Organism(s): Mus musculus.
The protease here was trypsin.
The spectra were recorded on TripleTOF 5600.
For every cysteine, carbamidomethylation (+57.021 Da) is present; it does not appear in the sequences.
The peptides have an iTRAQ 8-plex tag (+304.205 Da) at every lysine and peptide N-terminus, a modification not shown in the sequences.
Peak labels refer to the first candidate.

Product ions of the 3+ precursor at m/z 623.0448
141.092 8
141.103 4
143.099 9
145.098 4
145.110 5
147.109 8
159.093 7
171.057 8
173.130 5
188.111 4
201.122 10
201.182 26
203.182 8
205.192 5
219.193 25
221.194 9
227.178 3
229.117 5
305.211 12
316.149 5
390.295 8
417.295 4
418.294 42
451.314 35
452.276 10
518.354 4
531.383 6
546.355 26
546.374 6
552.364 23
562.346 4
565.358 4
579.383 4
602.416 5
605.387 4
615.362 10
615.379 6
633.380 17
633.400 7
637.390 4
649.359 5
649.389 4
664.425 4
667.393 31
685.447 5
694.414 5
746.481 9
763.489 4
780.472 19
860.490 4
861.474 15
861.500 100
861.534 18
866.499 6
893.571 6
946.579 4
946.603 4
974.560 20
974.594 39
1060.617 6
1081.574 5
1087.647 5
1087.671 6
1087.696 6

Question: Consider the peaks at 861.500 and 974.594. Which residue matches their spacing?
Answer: The gap equals 113.094 and corresponds to leucine or isoleucine (L/I), which has a residue mass of 113.084.

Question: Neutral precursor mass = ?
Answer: In daltons, 1866.113, from (m/z − 1.00728) × 3.

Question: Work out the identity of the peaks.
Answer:
* 451.314 = y1 +K
* 552.364 = y2 +T
* 667.393 = y3 +D
* 780.472 = y4 +L
* 893.571 = y5 +L
* 418.294 = b1 +L
* 546.355 = b2 +Q
* 633.380 = b3 +S
* 746.481 = b4 +L
* 861.500 = b5 +D
* 974.594 = b6 +L
* 1087.671 = b7 +L
* 649.389 = y3-H2O
* 615.379 = b3-H2O
* 390.295 = a1
* 518.354 = a2
* 605.387 = a3
* 173.130 = int(SL-CO)
* 201.122 = int(SL)
* 229.117 = int(LD)
* 316.149 = int(SLD)
* 305.211 = tag ion

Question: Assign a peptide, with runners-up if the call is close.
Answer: LQSLDLLLDTK
How sure: 99%
Other contenders: none close

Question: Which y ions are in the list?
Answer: y1, y2, y3, y4 and y5.

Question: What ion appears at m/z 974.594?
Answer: The peak at m/z 974.594 comes from b6, that is, the first 6 residues (LQSLDL), charge 1+.

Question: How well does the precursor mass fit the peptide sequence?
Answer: Theoretical m/z 623.0502; mass error -8.6 ppm.